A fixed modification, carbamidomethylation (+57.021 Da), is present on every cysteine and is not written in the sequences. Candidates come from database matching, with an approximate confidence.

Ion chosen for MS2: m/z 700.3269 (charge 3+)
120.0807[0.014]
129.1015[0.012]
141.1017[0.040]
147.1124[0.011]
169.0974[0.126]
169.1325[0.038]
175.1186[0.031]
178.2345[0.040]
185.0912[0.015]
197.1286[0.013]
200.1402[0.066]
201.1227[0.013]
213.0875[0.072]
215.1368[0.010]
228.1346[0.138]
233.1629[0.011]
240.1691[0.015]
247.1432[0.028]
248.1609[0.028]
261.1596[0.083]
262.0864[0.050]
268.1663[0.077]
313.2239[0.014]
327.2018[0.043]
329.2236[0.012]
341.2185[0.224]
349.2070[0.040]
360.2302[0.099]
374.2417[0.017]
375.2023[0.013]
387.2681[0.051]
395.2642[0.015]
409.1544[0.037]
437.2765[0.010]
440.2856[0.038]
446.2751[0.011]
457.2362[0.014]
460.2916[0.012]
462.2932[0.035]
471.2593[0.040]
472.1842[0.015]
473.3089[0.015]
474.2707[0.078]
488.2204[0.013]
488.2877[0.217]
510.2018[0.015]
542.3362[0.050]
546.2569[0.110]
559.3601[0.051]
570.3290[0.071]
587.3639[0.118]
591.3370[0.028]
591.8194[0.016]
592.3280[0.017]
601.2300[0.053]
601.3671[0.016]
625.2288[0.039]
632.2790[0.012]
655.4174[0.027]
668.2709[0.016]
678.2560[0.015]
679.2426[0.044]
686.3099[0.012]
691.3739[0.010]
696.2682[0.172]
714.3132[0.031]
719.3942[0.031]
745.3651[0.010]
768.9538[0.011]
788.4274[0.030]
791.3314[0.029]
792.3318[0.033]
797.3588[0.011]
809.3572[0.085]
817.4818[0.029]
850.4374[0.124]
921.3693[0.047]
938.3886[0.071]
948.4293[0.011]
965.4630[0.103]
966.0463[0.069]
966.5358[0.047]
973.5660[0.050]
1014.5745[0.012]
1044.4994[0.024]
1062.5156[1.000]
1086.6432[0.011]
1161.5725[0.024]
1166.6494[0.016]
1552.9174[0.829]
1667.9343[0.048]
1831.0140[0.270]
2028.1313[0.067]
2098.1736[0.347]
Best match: NM(ox)FTDAIEVPDMQELTTK (99%)
Chemical formula: C89H143N21O33S2 | Error: -0.5 ppm | Matched intensity: 35% | Bonds covered: 16 of 17 | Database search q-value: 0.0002 | Source protein: Synapse-associated protein of 47 kDa isoform X1 (LOC113501673, A0A7E5WDZ5) | Protein positions: 149-166 | Species: Trichoplusia ni | Stretches of unproven order: N1-M2
Annotation: 147.1124 = y1 +K, 248.1609 = y2 +T, 349.2070 = y3 +T, 462.2932 = y4 +L, 591.3370 = y5 +E, 719.3942 = y6 +Q, 850.4374 = y7 +M, 965.4630 = y8 +D, 1062.5156 = y9 +P, 1161.5725 = y10 +V, 262.0864 = b2 +NM(ox), 409.1544 = b3 +F, 510.2018 = b4 +T, 625.2288 = b5 +D, 696.2682 = b6 +A, 809.3572 = b7 +I, 938.3886 = b8 +E, 129.1015 = y1-18, 948.4293 = y8-17, 1044.4994 = y9-18, 678.2560 = b6-18, 679.2426 = b6-17, 791.3314 = b7-18, 792.3318 = b7-17, 921.3693 = b8-17, 668.2709 = a6, 472.1842 = internal PDMQ, 601.2300 = internal PDMQE, 714.3132 = internal PDMQEL, 120.0807 = F immonium

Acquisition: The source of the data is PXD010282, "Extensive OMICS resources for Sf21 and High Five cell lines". Species in the dataset: Spodoptera frugiperda and Trichoplusia ni. Recorded for this sample: strain: High Five; material: cells; extract: tryptic peptides, high pH reversed-phase prefractionated; method: MaxQuant Andromeda peak list, HCD FTMS. Digestion protease: trypsin. Multiply charged fragments may be listed at their singly charged m/z, since the data were charge-deconvoluted.